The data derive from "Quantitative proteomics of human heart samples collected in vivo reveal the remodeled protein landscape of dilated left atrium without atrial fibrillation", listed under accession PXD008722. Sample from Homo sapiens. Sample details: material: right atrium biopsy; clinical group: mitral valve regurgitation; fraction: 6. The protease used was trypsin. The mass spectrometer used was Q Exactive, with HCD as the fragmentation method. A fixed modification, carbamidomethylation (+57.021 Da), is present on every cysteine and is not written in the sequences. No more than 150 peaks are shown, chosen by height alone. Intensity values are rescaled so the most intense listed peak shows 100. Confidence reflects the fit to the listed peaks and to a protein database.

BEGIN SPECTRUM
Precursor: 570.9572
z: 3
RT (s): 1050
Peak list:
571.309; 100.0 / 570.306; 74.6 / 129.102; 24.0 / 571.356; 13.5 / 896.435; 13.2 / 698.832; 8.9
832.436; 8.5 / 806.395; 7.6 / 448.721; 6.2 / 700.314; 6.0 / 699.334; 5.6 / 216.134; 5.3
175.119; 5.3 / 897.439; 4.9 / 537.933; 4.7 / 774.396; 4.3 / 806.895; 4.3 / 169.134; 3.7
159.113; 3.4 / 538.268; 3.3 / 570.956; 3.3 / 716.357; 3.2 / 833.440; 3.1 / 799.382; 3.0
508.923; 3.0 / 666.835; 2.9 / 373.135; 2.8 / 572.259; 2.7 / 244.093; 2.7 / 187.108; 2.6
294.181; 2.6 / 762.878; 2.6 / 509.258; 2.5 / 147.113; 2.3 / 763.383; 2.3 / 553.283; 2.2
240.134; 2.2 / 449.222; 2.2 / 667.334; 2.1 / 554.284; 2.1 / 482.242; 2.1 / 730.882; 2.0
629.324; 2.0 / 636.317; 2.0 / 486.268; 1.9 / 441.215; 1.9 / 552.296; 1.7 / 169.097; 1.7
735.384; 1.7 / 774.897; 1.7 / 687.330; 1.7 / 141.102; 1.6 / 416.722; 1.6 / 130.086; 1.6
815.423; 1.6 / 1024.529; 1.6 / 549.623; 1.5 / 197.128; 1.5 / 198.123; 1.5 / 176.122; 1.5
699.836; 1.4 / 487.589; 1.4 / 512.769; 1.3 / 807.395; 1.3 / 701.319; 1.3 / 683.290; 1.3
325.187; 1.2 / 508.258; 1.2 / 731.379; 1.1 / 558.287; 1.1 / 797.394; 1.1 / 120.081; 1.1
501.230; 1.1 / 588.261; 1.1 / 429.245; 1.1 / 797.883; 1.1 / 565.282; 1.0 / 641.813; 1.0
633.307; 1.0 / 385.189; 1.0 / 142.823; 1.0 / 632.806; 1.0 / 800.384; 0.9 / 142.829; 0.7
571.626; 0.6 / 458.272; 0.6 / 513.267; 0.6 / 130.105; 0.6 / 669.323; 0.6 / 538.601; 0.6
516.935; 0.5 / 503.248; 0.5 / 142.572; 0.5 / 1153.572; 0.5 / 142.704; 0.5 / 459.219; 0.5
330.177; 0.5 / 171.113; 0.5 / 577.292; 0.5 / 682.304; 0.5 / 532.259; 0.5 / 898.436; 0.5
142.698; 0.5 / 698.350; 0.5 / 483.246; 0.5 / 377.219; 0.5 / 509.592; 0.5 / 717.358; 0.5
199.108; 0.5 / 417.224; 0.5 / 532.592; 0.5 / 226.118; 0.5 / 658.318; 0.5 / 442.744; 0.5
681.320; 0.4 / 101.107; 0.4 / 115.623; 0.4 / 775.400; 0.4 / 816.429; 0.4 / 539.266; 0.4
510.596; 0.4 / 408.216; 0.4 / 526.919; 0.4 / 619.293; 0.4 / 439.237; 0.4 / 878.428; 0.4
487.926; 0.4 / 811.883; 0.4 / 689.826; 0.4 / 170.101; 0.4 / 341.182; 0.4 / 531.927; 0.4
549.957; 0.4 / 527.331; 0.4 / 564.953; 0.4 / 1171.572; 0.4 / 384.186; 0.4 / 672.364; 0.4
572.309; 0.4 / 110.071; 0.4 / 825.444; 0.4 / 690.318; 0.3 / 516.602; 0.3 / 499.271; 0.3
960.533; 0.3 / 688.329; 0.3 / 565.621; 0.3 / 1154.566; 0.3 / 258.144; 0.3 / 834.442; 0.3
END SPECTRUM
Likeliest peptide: VSKNEEKPVQMM[+15.9949]FK
Conf.: very likely
Other contenders: VSKNEEKPVQM[+15.9949]MFK, long shot
The peaks do not settle the modification site.
Molecular formula: C74H123N19O23S2 | Calculated monoisotopic mass: 1709.8481 Da | Matched intensity: 47% | Backbone bonds with an ion: 12 of 13 | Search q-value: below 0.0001 | Taxon: Homo sapiens | Neutral mass: 1709.850 Da | Order not fixed by the main ion series: Q10-M11
Peak labels under the best match: imm(K) at 101.11 | imm(F) at 120.08 | y1-H2O at 129.10 | y1-NH3 at 130.09 | y1-H2O isotope at 130.11 | y1 at 147.11 | a2 at 159.11 | b2-H2O at 169.10 | int. PV-CO at 169.13 | b2-H2O isotope at 170.10 | b2 at 187.11 | int. PV at 197.13 | int. SK-H2O at 198.12 | int. SK at 216.13 | int. EK-H2O at 240.13 | int. NE at 244.09 | int. EK at 258.14 | y2 at 294.18 | int. PVQ at 325.19 | int. SKN at 330.18 | int. NEE at 373.14 | y3-CH4SO at 377.22 | b7 2+ at 408.22 | y7-CH4SO 2+ at 416.72 | y7-CH4SO 2+ isotope at 417.22 | b4 at 429.25 | y3 at 441.22 | y7 2+ at 448.72 | y7 2+ isotope at 449.22 | int. SKNE at 459.22 | int. KNEE at 501.23 | y4-CH4SO at 508.26 | y12 3+ at 508.92 | y12 3+ isotope at 509.26 | y12 3+ 2nd isotope at 509.59 | y8 2+ at 512.77 | y8 2+ isotope at 513.27 | y13 3+ at 537.93 | y13 3+ isotope at 538.27 | y13 3+ 2nd isotope at 538.60 | precursor-CH4SO 3+ at 549.62 | precursor-CH4SO 3+ isotope at 549.96 | b5 at 558.29 | precursor-H2O 3+ at 564.95 | precursor-NH3 3+ at 565.28 | precursor-NH3 3+ isotope at 565.62 | precursor 3+ at 570.96 | y9 2+ at 577.29 | y10-H2O 2+ at 632.81 | y10-H2O 2+ isotope at 633.31 | y5-CH4SO at 636.32 | y10 2+ at 641.81 | y11-CH4SO 2+ at 666.84 | y11-CH4SO 2+ isotope at 667.33 | b6-H2O at 669.32 | y5-NH3 at 683.29 | b6 at 687.33 | b6 isotope at 688.33 | y11-H2O 2+ at 689.83 | y11-NH3 2+ at 690.32 | y11 2+ at 698.83 | y11 2+ isotope at 699.33 | y11 2+ 2nd isotope at 699.84 | y5 at 700.31 | y5 isotope at 701.32 | y12-CH4SO 2+ at 730.88 | y12-CH4SO 2+ isotope at 731.38 | y6-CH4SO at 735.38 | y12 2+ at 762.88 | y12 2+ isotope at 763.38 | y13-CH4SO 2+ at 774.40 | y13-CH4SO 2+ isotope at 774.90 | y13-CH4SO 2+ 2nd isotope at 775.40 | y13-H2O 2+ at 797.39 | y13-NH3 2+ at 797.88 | y6 at 799.38 | y6 isotope at 800.38 | y13 2+ at 806.40 | y13 2+ isotope at 806.90 | y13 2+ 2nd isotope at 807.40 | b7 at 815.42 | b7 isotope at 816.43 | y7-CH4SO at 832.44 | y7-CH4SO isotope at 833.44 | y7-CH4SO 2nd isotope at 834.44 | y7 at 896.44 | y7 isotope at 897.44 | y7 2nd isotope at 898.44 | y8-CH4SO at 960.53 | y8 at 1024.53 | y9 at 1153.57 | y9 isotope at 1154.57